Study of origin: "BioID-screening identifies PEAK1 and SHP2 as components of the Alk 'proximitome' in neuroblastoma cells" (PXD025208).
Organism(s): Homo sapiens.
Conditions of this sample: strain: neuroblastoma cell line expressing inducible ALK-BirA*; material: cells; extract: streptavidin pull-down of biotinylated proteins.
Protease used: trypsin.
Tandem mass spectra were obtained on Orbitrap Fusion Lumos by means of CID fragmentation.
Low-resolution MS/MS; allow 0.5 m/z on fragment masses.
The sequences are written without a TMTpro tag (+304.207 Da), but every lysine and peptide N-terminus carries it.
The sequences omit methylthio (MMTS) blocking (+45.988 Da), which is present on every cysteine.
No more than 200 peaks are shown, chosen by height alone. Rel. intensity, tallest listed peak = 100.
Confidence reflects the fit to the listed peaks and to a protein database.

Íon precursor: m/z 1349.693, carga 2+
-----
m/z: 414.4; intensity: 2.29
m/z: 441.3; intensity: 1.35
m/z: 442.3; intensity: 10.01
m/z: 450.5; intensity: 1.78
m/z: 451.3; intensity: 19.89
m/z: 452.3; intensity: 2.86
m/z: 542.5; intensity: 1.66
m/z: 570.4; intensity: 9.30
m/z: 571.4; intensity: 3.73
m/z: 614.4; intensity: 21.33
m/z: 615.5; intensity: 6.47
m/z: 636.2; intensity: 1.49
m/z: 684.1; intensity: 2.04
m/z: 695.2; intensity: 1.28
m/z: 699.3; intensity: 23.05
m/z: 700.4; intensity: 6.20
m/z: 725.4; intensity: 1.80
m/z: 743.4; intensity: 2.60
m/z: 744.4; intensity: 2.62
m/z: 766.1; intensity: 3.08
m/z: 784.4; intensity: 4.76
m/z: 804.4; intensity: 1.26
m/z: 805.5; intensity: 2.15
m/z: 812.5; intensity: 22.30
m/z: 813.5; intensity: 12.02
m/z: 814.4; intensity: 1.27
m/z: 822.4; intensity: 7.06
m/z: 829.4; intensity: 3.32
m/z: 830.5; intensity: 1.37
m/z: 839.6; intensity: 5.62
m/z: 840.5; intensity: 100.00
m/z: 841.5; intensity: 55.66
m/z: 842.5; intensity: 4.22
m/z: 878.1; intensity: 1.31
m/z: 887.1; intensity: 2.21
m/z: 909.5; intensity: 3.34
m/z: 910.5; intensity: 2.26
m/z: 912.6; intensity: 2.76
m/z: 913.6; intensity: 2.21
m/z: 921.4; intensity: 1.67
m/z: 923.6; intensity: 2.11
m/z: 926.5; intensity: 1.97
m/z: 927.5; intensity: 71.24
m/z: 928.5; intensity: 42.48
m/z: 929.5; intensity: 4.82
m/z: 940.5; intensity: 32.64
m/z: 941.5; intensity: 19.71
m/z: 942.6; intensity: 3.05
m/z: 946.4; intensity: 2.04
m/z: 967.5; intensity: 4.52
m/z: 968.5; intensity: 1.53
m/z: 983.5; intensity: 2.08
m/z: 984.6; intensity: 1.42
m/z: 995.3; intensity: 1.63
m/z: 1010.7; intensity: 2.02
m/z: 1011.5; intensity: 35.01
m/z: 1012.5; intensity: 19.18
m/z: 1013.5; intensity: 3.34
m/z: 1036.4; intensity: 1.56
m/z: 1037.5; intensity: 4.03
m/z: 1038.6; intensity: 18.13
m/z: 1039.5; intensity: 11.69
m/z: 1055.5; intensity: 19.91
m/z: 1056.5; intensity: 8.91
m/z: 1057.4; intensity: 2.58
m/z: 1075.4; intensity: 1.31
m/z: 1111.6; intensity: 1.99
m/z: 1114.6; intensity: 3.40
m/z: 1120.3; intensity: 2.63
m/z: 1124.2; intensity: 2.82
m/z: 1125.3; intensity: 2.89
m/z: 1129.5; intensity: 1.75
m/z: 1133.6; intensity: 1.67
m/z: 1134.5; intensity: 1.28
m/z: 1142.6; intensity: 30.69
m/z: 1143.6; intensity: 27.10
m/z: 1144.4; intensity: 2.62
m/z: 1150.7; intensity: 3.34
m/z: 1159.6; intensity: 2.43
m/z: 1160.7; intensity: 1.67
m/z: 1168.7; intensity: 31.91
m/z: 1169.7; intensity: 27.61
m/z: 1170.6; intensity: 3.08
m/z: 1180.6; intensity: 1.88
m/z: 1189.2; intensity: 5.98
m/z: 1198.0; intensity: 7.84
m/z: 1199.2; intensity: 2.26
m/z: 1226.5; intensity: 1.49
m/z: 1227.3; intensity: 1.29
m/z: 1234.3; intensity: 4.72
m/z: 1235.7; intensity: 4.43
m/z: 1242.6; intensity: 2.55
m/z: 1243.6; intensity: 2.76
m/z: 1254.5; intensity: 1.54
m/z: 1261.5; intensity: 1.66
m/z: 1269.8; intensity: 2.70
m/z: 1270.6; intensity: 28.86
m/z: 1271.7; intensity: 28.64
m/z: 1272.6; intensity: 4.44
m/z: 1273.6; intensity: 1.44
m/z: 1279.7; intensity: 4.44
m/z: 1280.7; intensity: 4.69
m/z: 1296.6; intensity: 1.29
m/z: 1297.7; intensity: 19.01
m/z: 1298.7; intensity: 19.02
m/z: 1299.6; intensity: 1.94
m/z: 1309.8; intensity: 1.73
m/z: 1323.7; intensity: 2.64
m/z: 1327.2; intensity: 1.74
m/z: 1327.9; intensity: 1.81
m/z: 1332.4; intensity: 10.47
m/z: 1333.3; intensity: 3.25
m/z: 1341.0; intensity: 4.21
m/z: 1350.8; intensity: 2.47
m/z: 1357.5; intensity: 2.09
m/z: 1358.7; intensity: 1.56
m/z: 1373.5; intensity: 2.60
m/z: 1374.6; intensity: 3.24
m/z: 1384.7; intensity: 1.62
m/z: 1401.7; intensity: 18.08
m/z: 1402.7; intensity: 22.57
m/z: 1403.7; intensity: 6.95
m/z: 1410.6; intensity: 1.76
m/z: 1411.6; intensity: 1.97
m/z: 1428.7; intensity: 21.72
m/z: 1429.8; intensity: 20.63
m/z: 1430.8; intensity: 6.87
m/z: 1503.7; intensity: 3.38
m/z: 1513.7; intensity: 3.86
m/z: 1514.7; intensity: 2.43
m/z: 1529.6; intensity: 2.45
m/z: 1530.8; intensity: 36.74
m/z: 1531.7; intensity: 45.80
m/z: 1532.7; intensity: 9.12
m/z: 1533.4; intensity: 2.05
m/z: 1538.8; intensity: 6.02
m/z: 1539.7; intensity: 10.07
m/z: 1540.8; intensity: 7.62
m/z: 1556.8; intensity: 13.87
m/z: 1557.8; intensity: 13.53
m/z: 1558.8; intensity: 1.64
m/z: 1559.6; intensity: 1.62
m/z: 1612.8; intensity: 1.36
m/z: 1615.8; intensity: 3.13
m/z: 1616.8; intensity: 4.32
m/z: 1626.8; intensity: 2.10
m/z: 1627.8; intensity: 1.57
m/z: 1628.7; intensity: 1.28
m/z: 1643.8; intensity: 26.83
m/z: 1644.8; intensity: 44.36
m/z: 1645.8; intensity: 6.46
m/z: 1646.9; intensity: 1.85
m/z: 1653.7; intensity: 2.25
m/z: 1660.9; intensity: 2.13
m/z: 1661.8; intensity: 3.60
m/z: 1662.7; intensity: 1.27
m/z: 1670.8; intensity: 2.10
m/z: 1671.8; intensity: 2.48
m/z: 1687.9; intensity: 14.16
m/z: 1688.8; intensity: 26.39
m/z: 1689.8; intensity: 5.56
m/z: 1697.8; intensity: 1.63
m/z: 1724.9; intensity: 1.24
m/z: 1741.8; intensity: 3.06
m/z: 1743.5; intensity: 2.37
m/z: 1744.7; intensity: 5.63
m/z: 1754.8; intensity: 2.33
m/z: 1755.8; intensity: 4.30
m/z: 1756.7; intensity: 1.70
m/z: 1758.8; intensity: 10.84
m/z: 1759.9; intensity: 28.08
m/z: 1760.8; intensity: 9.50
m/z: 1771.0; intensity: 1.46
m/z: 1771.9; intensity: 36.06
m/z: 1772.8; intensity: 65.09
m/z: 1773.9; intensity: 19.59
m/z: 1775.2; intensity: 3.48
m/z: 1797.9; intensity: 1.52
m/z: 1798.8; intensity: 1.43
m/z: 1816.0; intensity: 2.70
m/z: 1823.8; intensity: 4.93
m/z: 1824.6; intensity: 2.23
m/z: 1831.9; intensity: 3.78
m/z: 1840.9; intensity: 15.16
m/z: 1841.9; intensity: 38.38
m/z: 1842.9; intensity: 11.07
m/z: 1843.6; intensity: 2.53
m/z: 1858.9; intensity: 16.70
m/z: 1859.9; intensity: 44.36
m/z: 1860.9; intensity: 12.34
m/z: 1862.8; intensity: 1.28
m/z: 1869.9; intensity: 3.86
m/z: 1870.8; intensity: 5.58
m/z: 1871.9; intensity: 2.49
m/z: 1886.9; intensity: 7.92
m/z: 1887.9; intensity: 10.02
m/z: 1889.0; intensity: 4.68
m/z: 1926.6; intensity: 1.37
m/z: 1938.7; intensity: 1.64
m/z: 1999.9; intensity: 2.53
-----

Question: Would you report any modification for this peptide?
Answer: No, none to report.

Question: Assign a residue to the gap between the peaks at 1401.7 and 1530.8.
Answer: The spacing of 129.1 matches glutamate (E), whose residue mass is 129.0.

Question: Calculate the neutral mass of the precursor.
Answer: By the relation M = (m/z − 1.00728) × 2, M is 2697.371 Da.

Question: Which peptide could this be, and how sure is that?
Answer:
1. HQELQAMQMELQSPEYK (prob. 0.99)

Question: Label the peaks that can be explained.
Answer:
  442.3 b1
  451.3 y1
  452.3 y1 M+1
  570.4 b2
  571.4 b2 M+1
  614.4 y2
  615.5 y2 M+1
  699.3 b3
  700.4 b3 M+1
  743.4 y3
  784.4 a4
  812.5 b4
  813.5 b4 M+1
  840.5 y4
  841.5 y4 M+1
  909.5 y5-H2O
  912.6 a5
  923.6 b5-NH3
  927.5 y5
  928.5 y5 M+1
  940.5 b5
  941.5 b5 M+1
  983.5 a6
  1011.5 b6
  1012.5 b6 M+1
  1037.5 y6-H2O
  1038.6 y6-NH3
  1039.5 y6-NH3 M+1
  1055.5 y6
  1056.5 y6 M+1
  1114.6 a7
  1142.6 b7
  1143.6 b7 M+1
  1150.7 y7-H2O
  1168.7 y7
  1169.7 y7 M+1
  1270.6 b8
  1271.7 b8 M+1
  1279.7 y8-H2O
  1280.7 y8-NH3
  1297.7 y8
  1298.7 y8 M+1
  1401.7 b9
  1428.7 y9
  1429.8 y9 M+1
  1513.7 b10-NH3
  1514.7 b10-NH3 M+1
  1530.8 b10
  1538.8 y10-H2O
  1539.7 y10-NH3
  1540.8 y10-NH3 M+1
  1556.8 y10
  1557.8 y10 M+1
  1626.8 b11-NH3
  1627.8 b11-NH3 M+1
  1643.8 b11
  1670.8 y11-NH3
  1671.8 y11-NH3 M+1
  1687.9 y11
  1741.8 y12-NH3
  1754.8 b12-NH3
  1758.8 y12
  1771.9 b12
  1840.9 b13-H2O
  1841.9 b13-NH3
  1842.9 b13-NH3 M+1
  1858.9 b13
  1869.9 y13-NH3
  1886.9 y13
  1887.9 y13 M+1
  1999.9 y14

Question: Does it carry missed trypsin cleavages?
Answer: Missed cleavages: none.

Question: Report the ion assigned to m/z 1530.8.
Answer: What appears at m/z 1530.8 is b10, namely the first 10 residues (HQELQAMQME), charge 1+.

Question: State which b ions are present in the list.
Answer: b1, b2, b3, b4, b5, b6, b7, b8, b9, b10, b11, b12 and b13.

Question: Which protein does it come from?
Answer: ALK tyrosine kinase receptor (ALK, Q9UM73), residues 1063 to 1079.